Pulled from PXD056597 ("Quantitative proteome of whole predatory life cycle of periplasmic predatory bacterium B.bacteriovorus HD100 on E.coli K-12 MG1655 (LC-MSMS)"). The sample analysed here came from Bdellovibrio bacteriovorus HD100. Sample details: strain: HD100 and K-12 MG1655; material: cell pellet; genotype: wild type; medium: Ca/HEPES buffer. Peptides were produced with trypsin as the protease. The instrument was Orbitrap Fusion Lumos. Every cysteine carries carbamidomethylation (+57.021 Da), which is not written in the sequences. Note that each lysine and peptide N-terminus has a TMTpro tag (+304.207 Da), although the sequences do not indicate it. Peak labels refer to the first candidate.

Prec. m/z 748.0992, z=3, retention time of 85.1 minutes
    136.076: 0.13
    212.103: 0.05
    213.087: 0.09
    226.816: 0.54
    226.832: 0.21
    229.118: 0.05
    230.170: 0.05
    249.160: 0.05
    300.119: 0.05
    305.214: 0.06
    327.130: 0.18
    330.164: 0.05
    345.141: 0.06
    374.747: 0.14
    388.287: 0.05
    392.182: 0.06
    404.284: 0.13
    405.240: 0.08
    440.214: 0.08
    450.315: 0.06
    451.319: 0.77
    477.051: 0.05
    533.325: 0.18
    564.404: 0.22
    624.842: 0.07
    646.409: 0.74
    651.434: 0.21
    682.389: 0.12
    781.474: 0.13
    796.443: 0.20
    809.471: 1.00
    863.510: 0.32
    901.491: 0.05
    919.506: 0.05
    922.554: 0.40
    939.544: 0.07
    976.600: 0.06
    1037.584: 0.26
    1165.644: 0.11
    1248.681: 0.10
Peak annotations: 451.319 (y1) | 564.404 (y2) | 651.434 (y3) | 374.747 (y4(2+)) | 863.510 (y5) | 976.600 (y6) | 404.284 (b1) | 533.325 (b2) | 646.409 (b3) | 809.471 (b4) | 922.554 (b5) | 1037.584 (b6) | 1165.644 (b7) | 1248.681 (b8-18) | 781.474 (a4) | 213.087 (DP internal) | 229.118 (ID internal) | 300.119 (DPS internal) | 327.130 (DQT-18 internal) | 330.164 (TID internal) | 345.141 (DQT internal) | 392.182 (YID internal) | 136.076 (immonium Y) | 305.214 (cleaved tag)
Peptide: VELYIDQTIDPSIK
How sure: confident, 99%
Mods: only the fixed ones; Monoisotopic mass: 2241.2753 Da; Precursor mass error: +0.2 ppm; Matched intensity: 75%; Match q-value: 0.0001; Neutral mass: 2241.276 Da; Order not fixed by the main ion series: none